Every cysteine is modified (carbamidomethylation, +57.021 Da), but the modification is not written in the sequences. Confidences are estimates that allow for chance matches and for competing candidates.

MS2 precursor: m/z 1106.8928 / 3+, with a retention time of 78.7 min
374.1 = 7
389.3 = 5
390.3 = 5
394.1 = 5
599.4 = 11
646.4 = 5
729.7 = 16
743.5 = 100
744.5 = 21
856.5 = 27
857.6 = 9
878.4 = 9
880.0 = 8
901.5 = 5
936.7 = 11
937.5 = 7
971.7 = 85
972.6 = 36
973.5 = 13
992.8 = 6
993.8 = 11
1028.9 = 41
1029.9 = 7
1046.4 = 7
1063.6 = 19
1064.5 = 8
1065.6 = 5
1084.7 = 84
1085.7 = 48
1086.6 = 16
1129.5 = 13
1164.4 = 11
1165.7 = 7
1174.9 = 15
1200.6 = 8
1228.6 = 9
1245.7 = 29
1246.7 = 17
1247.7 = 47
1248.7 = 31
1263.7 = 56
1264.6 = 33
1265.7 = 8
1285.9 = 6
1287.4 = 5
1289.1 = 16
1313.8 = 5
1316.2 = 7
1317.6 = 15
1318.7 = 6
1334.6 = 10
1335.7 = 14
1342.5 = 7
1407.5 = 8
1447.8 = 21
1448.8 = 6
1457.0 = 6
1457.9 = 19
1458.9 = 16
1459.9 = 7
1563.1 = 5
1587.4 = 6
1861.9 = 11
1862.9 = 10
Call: DFMLENQNATVALNEGNPLYIDLPASVELK 99%
Molecular formula: C147H232N36O49S | Mass error: +2.3 ppm | Intensity explained: 82% | Order not shown by the fragments: D1-M3, L4-E5, N6-Q7, T10-V11, N14-N17, P18-L19, A25-V27, E28-K30
Peak assignments:
374.1 = 7 [none]
389.3 = 5 [y_3]
390.3 = 5 [none]
394.1 = 5 [b_3]
599.4 = 11 [none]
646.4 = 5 [y_6]
729.7 = 16 [y_13 2+]
743.5 = 100 [y_7]
744.5 = 21 [y_7 isotope]
856.5 = 27 [y_8]
857.6 = 9 [y_8 isotope]
878.4 = 9 [b_7]
880.0 = 8 [none]
901.5 = 5 [none]
936.7 = 11 [y_17 2+]
937.5 = 7 [none]
971.7 = 85 [y_9]
972.6 = 36 [y_9 isotope]
973.5 = 13 [none]
992.8 = 6 [none]
993.8 = 11 [none]
1028.9 = 41 [y_19 2+]
1029.9 = 7 [none]
1046.4 = 7 [b_9-NH3]
1063.6 = 19 [b_9]
1064.5 = 8 [b_9 isotope]
1065.6 = 5 [none]
1084.7 = 84 [y_10]
1085.7 = 48 [y_10 isotope]
1086.6 = 16 [none]
1129.5 = 13 [none]
1164.4 = 11 [y_22 2+]
1165.7 = 7 [none]
1174.9 = 15 [b_21 2+]
1200.6 = 8 [none]
1228.6 = 9 [none]
1245.7 = 29 [b_11-H2O]
1246.7 = 17 [b_11-H2O isotope]
1247.7 = 47 [y_11]
1248.7 = 31 [y_11 isotope]
1263.7 = 56 [b_11]
1264.6 = 33 [b_11 isotope]
1265.7 = 8 [none]
1285.9 = 6 [none]
1287.4 = 5 [none]
1289.1 = 16 [b_23 2+]
1313.8 = 5 [none]
1316.2 = 7 [none]
1317.6 = 15 [b_12-NH3]
1318.7 = 6 [b_12-NH3 isotope]
1334.6 = 10 [b_12]
1335.7 = 14 [none]
1342.5 = 7 [y_25 2+]
1407.5 = 8 [none]
1447.8 = 21 [b_13]
1448.8 = 6 [b_13 isotope]
1457.0 = 6 [b_27-H2O 2+]
1457.9 = 19 [y_13]
1458.9 = 16 [y_13 isotope]
1459.9 = 7 [none]
1563.1 = 5 [none]
1587.4 = 6 [none]
1861.9 = 11 [b_17]
1862.9 = 10 [b_17 isotope]

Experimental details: This one is from Cutibacterium granulosum DSM 20700. The protease used was trypsin. These are CID spectra acquired on Orbitrap Fusion Lumos. Expect fragment mass errors of up to 0.5 m/z.